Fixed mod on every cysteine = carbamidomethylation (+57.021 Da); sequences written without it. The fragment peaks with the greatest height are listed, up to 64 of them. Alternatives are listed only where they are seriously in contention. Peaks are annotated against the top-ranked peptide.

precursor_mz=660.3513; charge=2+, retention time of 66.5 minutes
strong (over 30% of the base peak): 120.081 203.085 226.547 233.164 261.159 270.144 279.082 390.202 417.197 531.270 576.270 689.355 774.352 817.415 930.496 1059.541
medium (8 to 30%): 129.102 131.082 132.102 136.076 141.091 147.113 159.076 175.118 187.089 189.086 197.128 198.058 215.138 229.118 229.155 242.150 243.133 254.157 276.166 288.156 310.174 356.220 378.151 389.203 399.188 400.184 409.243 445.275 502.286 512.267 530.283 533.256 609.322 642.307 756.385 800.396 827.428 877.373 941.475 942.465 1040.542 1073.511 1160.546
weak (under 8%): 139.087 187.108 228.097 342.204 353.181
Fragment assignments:
- immonium F, 120.08
- y1, 175.12
- a2, 233.16
- b2, 261.16
- y2, 276.17
- internal-IEI, 356.22
- b3, 390.20
- y5, 576.27
- y6, 689.36
- y7-NH3, 800.40
- y7, 817.42
- y8, 930.50
- y9, 1059.54
Plausible peptides:
1) FIEIQIGNETR	near certain
Formula: C58H94N16O19; Theoretical neutral mass: 1318.6881 Da; Intensity explained: 35%; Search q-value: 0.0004; Species: Fervidobacterium changbaicum; Measured neutral mass: 1318.688 Da; Stretches of unproven order: F1-I2, G7-E9

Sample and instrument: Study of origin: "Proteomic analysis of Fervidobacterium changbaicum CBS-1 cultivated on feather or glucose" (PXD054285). Sample: Fervidobacterium changbaicum. Experimental condition: strain: CBS-1; genome: CP026721. Digestion: trypsin. The mass spectrometer used for acquisition was Orbitrap Exploris 480.